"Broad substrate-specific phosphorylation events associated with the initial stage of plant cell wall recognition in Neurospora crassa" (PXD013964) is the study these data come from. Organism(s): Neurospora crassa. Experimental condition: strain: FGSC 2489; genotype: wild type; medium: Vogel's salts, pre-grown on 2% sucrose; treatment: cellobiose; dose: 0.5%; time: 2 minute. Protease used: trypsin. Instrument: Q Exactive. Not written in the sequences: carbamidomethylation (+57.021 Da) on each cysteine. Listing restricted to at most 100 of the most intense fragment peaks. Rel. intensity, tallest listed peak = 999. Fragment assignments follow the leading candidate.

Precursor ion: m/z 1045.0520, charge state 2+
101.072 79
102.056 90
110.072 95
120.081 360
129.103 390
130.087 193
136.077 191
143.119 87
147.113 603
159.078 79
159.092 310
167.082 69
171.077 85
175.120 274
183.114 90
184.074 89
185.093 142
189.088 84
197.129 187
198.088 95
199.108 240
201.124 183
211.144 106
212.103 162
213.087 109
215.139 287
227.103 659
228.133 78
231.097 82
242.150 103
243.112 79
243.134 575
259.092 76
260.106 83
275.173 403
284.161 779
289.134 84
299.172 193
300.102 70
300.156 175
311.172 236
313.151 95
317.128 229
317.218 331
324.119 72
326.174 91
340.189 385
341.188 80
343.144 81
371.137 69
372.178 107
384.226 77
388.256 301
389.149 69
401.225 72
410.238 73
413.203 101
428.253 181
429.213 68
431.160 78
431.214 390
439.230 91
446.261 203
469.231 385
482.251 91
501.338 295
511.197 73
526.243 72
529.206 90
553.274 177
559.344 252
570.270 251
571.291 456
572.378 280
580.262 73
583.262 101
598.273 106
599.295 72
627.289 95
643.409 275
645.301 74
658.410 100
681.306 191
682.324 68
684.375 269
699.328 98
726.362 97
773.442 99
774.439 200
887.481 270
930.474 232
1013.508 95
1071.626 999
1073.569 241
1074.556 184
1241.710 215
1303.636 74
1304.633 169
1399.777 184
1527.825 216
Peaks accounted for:
- 147.113: y1
- 275.173: y3
- 388.256: y4
- 501.338: y5
- 572.378: y6
- 643.409: y7
- 774.439: y8
- 1071.626: y11
- 1241.710: y13
- 1399.777: y15
- 189.088: b2
- 431.214: b4
- 129.103: y1-H2O
- 130.087: y1-NH3
- 201.124: y2-NH3
- 171.077: b2-H2O
- 284.161: b3-H2O
- 413.203: b4-H2O
- 242.150: int LGA
- 260.106: int MGA
- 317.128: int MGAG
- 389.149: int EMGA
- 571.291: int PSLMAA
- 102.056: imm(E)
Rank 1: STIEMGAGTGLPSLMAALLGAK - almost certain
Mods: none | Calculated monoisotopic mass: 2088.0959 Da | Intensity explained: 37% | Backbone bonds with an ion: 12 of 21 | Source protein: Nicotinamide N-methyltransferase (NCU03708, Q1K7Z0) | Protein positions: 131-152 | Taxon: Neurospora crassa | Observed mass: 2088.089 Da | Residues whose order the peaks leave open: S1-T2, I3-E4, M5-A7, G8-T9, G10-L11, P12-L14, G20-A21